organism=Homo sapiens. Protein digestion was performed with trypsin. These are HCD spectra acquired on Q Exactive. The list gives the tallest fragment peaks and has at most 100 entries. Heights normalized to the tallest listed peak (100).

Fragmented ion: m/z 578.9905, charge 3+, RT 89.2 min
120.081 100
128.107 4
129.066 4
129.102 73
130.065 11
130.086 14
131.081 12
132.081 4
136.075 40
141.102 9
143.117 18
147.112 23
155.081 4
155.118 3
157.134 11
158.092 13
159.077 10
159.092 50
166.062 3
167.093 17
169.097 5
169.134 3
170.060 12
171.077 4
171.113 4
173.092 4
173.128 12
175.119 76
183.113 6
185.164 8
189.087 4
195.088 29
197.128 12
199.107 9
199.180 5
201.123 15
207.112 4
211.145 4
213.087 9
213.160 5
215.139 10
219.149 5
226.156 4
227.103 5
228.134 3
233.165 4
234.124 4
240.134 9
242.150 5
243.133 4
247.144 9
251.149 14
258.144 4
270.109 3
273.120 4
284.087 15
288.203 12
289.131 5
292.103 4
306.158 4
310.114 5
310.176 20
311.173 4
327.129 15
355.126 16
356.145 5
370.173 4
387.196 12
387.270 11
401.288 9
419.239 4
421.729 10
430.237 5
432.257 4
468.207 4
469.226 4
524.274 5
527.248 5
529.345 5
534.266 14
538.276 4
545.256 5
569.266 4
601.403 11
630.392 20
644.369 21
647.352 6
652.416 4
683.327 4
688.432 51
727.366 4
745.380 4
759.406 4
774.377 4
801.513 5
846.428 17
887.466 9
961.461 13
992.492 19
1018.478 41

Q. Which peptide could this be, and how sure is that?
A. [Carbamidomethyl]-IDLMPHDLITQLLR (prob. 0.85); none of these (prob. 0.15)

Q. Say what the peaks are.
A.
| m/z | ion |
|---|---|
| 143.117 | a_1 |
| 158.092 | y_1-NH3 |
| 171.113 | b_1 |
| 175.119 | y_1 |
| 258.144 | a_2 |
| 288.203 | y_2 |
| 401.288 | y_3 |
| 529.345 | y_4 |
| 630.392 | y_5 |
| 992.492 | b_8 |

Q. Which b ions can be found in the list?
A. b1 and b8.

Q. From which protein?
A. Gamma-tubulin complex component 2 (TUBGCP2, Q9BSJ2), residues 575 to 588.

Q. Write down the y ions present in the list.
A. y1, y2, y3, y4 and y5.

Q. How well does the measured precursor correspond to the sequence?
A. Error -0.1 ppm vs. calculated m/z 578.9906.